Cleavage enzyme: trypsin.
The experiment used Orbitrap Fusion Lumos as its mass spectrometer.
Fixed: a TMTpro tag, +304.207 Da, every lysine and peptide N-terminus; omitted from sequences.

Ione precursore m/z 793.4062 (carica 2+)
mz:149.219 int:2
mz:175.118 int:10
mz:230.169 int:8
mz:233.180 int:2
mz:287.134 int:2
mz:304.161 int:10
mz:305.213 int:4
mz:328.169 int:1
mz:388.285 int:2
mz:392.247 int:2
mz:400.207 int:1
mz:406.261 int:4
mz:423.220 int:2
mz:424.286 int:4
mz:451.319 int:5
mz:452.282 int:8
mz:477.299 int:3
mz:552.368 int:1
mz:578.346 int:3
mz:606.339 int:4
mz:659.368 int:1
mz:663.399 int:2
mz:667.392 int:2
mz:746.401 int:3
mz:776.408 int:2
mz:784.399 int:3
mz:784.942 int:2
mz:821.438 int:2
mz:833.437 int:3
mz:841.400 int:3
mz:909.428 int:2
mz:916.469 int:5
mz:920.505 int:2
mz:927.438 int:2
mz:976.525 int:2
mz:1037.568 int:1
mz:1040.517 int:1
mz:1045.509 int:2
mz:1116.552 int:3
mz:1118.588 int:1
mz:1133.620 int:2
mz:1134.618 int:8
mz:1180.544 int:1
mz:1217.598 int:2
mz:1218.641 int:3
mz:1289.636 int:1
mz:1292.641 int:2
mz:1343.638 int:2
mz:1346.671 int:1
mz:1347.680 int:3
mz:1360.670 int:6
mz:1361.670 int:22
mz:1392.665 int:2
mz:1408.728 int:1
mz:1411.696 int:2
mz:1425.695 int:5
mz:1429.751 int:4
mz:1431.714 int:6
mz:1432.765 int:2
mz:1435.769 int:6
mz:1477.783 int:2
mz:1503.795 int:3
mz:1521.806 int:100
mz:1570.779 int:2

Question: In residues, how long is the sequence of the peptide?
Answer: 11 residues long.

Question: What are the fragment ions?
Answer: y(1) at 175.118; y(2) at 304.161; y(5) at 659.368; y(6) at 746.401; y(7) at 833.437; y(10) at 1180.544; b(1) at 406.261; b(2) at 477.299; b(3) at 606.339; b(6) at 927.438; b(7) at 1040.517; b(10) at 1411.696; y(2)-NH3 at 287.134; y(8)-CH4SO at 916.469; y(9)-CH4SO at 1045.509; y(10)-CH4SO at 1116.552; b(5)-CH4SO at 776.408; b(6)-H2O at 909.428; b(7)-CH4SO at 976.525; a(3) at 578.346; precursor-H2O²⁺ at 784.399; whole tag at 305.213

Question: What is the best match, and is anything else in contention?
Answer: {"TAEM(ox)SSILEER": 0.99}

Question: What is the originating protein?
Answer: ATP synthase F(1) complex subunit alpha, mitochondrial (Atp5f1a, Q03265), residues 48 to 58.

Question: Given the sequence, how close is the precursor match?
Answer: Calc. m/z 793.4068, error -0.7 ppm.

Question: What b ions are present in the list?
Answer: b1, b2, b3, b6, b7 and b10.

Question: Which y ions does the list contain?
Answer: y1, y2, y5, y6, y7 and y10.